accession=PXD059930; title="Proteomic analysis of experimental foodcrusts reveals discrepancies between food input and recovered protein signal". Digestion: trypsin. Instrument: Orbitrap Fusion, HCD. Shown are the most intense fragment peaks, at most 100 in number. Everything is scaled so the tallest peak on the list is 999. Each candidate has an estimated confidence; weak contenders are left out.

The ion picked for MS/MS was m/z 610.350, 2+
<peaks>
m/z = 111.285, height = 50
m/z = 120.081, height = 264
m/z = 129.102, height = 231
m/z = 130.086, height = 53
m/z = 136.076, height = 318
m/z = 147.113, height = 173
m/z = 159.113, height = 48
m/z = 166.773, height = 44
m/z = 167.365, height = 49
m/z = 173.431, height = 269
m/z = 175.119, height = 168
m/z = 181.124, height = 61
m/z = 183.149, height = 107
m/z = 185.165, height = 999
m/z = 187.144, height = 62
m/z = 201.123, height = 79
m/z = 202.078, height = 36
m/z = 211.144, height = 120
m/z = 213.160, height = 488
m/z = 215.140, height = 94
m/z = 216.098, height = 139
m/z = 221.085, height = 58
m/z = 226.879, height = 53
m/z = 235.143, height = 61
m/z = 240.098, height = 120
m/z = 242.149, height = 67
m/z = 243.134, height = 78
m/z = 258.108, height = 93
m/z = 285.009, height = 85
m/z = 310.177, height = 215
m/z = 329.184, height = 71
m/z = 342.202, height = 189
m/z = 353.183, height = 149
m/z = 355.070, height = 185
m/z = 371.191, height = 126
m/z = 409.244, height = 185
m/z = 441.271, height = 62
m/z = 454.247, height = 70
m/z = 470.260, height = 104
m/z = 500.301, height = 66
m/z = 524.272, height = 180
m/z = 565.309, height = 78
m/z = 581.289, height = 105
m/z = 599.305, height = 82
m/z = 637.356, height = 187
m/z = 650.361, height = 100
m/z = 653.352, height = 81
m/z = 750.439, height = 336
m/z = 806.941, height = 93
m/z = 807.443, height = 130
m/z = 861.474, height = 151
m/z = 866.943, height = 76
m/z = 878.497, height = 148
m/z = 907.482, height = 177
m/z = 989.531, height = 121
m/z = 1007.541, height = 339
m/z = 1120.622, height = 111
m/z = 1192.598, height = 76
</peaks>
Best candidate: VLEQLLDVYK
Estimated probability: 50%
Close rivals: VIEQLLDVYK, probability 50%
Mass alone cannot separate the I and L versions.
Measured neutral mass: 1218.685 Da
Explained peaks (top candidate): [(185.165, "a_2"), (213.160, "b_2"), (1007.541, "y_8"), (750.439, "y_6"), (136.076, "immonium Y"), (129.102, "y_1-H2O"), (310.177, "y_2"), (342.202, "b_3"), (637.356, "y_5"), (409.244, "y_3"), (524.272, "y_4"), (147.113, "y_1"), (861.474, "y_7-NH3"), (353.183, "internal LEQ-H2O"), (878.497, "y_7"), (371.191, "internal LEQ"), (989.531, "y_8-H2O"), (240.098, "internal EQ-H2O"), (1120.622, "y_9"), (470.260, "b_4"), (215.140, "internal LE-CO"), (258.108, "internal EQ"), (243.134, "internal LE"), (242.149, "internal QL"), (441.271, "internal LLDV"), (130.086, "y_1-NH3")]